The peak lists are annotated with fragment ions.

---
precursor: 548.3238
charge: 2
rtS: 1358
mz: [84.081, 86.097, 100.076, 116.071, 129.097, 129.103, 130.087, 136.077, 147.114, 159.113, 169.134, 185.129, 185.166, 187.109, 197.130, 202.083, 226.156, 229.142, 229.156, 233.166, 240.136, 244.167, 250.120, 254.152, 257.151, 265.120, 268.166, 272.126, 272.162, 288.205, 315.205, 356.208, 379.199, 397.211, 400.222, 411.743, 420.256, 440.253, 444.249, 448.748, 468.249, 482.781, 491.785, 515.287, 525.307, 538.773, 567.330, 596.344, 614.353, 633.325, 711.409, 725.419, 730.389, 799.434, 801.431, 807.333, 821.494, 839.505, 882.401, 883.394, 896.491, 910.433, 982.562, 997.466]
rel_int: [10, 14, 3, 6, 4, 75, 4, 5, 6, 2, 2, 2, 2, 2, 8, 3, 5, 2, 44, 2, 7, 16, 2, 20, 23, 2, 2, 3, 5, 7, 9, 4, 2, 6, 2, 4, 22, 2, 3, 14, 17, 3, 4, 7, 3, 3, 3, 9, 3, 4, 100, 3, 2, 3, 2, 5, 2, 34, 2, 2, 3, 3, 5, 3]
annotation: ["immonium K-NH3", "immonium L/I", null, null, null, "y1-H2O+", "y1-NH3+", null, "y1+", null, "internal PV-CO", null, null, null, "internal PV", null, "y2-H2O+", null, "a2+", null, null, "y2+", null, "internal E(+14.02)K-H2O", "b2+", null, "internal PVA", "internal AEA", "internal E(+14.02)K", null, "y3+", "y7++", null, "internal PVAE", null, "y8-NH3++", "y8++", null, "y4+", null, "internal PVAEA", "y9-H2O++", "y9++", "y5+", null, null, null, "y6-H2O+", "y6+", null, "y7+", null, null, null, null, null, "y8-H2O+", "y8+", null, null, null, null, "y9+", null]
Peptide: IE(+14.02)KPVAEAPK 90%
PTMs: methylation on E2; Molecular formula: C50H86N12O15; Calculated mass: 1094.6336 Da; Mass error: -0.5 ppm; Explained intensity: 80%; Bond coverage: 9 of 9; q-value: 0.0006

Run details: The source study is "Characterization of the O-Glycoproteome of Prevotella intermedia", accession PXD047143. Species sampled: Prevotella intermedia ATCC 25611 = DSM 20706. The sample: strain: ATCC 25611. The proteins were cleaved with trypsin. Acquisition was done on Orbitrap Fusion Lumos.